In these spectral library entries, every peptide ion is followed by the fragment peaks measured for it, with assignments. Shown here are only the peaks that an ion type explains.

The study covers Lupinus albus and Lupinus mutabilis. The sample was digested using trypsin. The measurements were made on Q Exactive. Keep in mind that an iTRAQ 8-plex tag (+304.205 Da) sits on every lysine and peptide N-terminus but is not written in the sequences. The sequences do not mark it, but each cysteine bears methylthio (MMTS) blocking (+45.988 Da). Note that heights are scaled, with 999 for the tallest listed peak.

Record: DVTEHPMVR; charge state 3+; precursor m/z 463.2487
[175.121, 312] [y1]
[251.646, 105] [y4^2]
[257.163, 73] [y2-17]
[267.111, 53] [int(EH)]
[274.184, 75] [y2]
[305.211, 137] [cleaved tag]
[392.243, 80] [a1]
[405.226, 132] [y3]
[420.239, 611] [b1]
[443.734, 67] [b5^2]
[485.256, 127] [y4-17]
[502.283, 999] [y4]
[519.307, 215] [b2]
[602.344, 145] [b3-18]
[620.356, 156] [b3]
[639.341, 175] [y5]
[721.404, 86] [a4]
[731.386, 75] [b4-18]
[749.398, 314] [b4]
[768.382, 69] [y6]
Certainty: 99%